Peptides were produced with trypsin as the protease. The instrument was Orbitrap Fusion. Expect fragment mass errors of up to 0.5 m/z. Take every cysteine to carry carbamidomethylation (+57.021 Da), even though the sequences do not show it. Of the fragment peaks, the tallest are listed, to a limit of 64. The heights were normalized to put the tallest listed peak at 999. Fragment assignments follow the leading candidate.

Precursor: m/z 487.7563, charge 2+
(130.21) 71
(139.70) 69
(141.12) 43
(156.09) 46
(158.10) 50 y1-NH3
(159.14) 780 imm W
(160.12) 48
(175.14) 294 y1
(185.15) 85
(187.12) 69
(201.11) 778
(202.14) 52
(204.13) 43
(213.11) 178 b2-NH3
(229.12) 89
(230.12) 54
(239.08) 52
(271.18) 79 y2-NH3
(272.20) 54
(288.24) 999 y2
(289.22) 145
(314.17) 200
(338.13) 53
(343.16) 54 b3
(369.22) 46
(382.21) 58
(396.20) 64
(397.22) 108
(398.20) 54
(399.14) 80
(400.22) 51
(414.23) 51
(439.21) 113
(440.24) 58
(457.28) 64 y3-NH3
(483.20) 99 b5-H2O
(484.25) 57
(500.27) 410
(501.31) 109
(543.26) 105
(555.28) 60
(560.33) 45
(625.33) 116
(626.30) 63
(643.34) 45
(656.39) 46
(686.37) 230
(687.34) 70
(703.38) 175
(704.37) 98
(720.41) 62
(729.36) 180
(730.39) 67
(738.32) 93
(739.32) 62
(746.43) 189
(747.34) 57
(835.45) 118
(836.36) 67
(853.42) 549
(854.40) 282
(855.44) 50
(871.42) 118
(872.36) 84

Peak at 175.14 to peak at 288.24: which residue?
Gap of 113.10 observed, consistent with residue mass 113.08 for leucine or isoleucine (L/I).

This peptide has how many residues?
Its length is 8 residues.

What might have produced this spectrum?
NDLTGWLR
Est. probability: 95%
Also possible: -

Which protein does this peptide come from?
Putative restriction endonuclease domain-containing protein (Tery_4500, Q10W88), residues 136 to 143.

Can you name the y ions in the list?
y1 and y2.

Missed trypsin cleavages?
The peptide contains none.